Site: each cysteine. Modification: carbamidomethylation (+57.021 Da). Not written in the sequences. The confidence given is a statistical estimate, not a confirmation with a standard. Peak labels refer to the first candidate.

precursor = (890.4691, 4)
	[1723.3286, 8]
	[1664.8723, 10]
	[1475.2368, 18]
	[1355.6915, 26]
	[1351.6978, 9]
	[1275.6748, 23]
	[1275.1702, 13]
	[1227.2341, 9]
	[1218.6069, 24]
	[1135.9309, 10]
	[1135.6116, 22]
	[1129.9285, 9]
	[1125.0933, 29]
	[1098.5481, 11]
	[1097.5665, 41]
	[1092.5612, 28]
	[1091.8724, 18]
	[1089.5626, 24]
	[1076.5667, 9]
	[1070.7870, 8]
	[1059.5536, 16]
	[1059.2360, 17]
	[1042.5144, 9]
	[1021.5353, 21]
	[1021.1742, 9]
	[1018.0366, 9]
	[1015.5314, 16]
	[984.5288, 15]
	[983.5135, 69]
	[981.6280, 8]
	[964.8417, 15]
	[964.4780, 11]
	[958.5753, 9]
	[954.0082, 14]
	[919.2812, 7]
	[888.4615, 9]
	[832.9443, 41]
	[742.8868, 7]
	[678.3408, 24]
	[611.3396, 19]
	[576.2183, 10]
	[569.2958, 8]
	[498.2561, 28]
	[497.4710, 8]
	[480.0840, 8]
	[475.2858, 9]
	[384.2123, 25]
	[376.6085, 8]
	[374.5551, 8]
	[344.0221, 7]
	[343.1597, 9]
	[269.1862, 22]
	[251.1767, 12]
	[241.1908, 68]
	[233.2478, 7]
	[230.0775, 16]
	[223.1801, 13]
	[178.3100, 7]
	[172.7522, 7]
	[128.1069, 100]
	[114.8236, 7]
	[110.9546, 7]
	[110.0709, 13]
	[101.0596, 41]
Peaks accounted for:
m/z 110.07: imm(H)
m/z 128.11: a1
m/z 230.08: int(DN)
m/z 241.19: a2
m/z 251.18: b2-18
m/z 269.19: b2
m/z 343.16: int(LDN)
m/z 384.21: b3
m/z 475.29: y4
m/z 498.26: b4
m/z 611.34: b5
m/z 678.34: y12(2+)
m/z 832.94: y15(2+)
m/z 888.46: y16-18(2+)
m/z 954.01: y17(2+)
m/z 983.51: y27(3+)
m/z 1015.53: y9-17
m/z 1059.24: y29(3+)
m/z 1089.56: y10
m/z 1097.57: b10
m/z 1125.09: y20(2+)
m/z 1218.61: y11
m/z 1275.17: y23(2+)
m/z 1275.67: y23(2+) M+1
m/z 1355.69: y12
m/z 1664.87: y15
Putative peptide: (ac)-LLDNLGNDLSNVVDKLEPVLHEGLETVDNTLK
Match probability: 0.90
Other candidates: none
PTMs: acetylation on the N-terminus
Formula: C155H256N40O55
Calculated monoisotopic mass: 3557.8465 Da
Precursor mass error: +0.2 ppm
Intensity explained: 61%
Cleavages seen: 13 of 31
Protein's organism: Homo sapiens
Neutral mass: 3557.847 Da

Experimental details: Taxonomy: Homo sapiens. Acquired with HCD fragmentation.